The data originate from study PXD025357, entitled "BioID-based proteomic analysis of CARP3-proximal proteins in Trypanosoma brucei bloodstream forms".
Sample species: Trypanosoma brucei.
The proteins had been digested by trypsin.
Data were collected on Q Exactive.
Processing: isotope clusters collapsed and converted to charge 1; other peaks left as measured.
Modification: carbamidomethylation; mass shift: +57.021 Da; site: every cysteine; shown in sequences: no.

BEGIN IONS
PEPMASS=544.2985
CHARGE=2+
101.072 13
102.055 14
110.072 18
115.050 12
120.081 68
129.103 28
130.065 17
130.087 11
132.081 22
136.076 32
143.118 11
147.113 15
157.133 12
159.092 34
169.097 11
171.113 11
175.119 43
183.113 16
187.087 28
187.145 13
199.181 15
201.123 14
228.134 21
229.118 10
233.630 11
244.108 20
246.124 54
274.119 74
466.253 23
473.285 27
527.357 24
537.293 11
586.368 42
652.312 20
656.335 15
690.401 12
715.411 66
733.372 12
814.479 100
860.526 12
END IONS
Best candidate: SWVELGLQR [confident, 99%]
Mods: none
Monoisotopic mass: 1086.5822 Da
Precursor mass error: +0.2 ppm
Share of listed intensity explained: 51%
Bonds covered: 5 of 8
Protein: Nucleoside-diphosphate kinase (Tb10.6k15.3460, Q38AP0)
Protein positions: 1196-1204
Organism: Trypanosoma brucei
Residues whose order the peaks leave open: S1-W2, G6-Q8
Fragment annotation: Imm-Q = 101.07, Imm-E = 102.06, internal LG-CO = 143.12, Imm-W = 159.09, internal LG = 171.11, y1 = 175.12, internal VE-CO = 201.12, internal VE = 229.12, a2 = 246.12, b2 = 274.12, y4 = 473.29, y5 = 586.37, y6 = 715.41, y7 = 814.48